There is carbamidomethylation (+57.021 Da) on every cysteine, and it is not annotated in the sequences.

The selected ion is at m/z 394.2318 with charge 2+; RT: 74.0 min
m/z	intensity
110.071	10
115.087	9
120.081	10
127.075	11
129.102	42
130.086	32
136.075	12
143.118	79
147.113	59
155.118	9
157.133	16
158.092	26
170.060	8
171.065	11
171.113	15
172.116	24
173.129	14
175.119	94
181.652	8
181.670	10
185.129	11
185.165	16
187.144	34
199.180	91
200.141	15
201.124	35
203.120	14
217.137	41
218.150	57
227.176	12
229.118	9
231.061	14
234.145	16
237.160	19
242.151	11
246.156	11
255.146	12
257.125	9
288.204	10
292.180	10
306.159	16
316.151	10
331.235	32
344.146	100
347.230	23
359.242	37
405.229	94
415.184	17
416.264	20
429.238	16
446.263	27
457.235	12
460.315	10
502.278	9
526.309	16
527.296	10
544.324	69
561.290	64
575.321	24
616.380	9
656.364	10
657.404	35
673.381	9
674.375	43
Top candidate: IIDDLAK
Est. probability: 99%
Mods: none | Calculated monoisotopic mass: 786.4487 Da | Error: +0.4 ppm | Intensity explained: 40% | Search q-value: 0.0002 | Source protein: DNA gyrase subunit A (gyrA, P9WG47) | Protein positions: 451-457 | Measured neutral mass: 786.449 Da | Residues the ladder does not order: none
Matched peaks: 129.102 = y1-H2O; 130.086 = y1-NH3; 147.113 = y1; 199.180 = a2; 200.141 = y2-H2O; 201.124 = y2-NH3; 218.150 = y2; 227.176 = b2; 331.235 = y3; 344.146 = internal IDD; 415.184 = internal DDLA; 429.238 = y4-NH3; 446.263 = y4; 457.235 = b4; 561.290 = y5; 656.364 = y6-H2O; 674.375 = y6

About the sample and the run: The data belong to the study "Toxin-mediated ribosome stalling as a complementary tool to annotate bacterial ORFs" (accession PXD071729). The sample is from Mycobacterium tuberculosis H37Rv. Digestion enzyme: trypsin. Source instrument: Orbitrap Eclipse.